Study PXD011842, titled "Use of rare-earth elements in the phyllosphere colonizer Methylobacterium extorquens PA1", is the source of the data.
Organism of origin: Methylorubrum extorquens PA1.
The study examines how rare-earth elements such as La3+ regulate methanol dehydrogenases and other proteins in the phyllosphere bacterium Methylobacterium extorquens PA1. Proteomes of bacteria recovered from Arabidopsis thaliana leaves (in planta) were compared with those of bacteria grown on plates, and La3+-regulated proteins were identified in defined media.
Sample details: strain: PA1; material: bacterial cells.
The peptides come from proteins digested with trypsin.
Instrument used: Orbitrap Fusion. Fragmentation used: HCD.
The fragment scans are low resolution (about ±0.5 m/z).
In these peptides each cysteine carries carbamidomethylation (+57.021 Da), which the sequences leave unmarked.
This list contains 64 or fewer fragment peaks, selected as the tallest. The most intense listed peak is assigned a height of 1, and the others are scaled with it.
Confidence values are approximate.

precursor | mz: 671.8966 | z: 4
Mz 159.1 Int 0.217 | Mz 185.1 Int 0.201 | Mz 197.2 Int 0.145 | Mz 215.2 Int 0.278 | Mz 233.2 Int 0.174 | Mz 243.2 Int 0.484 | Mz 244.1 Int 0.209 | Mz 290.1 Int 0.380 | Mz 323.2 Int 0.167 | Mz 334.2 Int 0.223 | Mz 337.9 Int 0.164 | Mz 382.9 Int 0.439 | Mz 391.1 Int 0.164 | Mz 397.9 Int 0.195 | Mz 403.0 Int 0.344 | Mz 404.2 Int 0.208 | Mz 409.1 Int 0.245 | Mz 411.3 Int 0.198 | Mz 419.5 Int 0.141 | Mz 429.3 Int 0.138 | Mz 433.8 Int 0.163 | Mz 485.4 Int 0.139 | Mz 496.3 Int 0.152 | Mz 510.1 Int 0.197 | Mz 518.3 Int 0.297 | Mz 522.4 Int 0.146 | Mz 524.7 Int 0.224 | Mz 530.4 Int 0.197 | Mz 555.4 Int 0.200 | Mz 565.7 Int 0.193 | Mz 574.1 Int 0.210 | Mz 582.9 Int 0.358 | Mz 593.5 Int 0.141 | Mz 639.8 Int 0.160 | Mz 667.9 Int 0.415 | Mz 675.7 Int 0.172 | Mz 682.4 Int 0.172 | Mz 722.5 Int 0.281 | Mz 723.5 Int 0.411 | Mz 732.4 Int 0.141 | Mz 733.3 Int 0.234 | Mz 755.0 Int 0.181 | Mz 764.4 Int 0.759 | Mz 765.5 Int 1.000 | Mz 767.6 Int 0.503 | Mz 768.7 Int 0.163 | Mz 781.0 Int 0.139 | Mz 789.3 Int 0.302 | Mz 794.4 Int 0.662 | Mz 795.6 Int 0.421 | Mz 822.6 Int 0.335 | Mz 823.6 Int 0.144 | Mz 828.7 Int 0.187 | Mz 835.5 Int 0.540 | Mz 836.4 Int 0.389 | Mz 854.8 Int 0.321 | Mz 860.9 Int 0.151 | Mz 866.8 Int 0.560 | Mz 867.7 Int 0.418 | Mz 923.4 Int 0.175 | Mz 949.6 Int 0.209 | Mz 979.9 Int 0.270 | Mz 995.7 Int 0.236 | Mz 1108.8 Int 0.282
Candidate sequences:
  IALKEVLVIELEGLESLAPHEILR	firm
Modifications: none; Monoisotopic mass: 2683.5524 Da; Error: +1.8 ppm; Bond coverage: 11 of 23; From protein: Urease accessory protein UreE (ureE, B7KRX9); Protein positions: 80-103; Taxon: Methylorubrum extorquens
Matched peaks:
- y6, 764.4
- b8, 866.8
- y7, 835.5
- b7, 767.6
- y6²⁺, 382.9
- y10²⁺, 582.9
- y14²⁺, 789.3
- b10, 1108.8
- b9, 979.9
- b2, 185.1
- b5, 555.4
- y4, 530.4
- b8²⁺, 433.8
- b7 iso1, 768.7
- y13²⁺, 732.4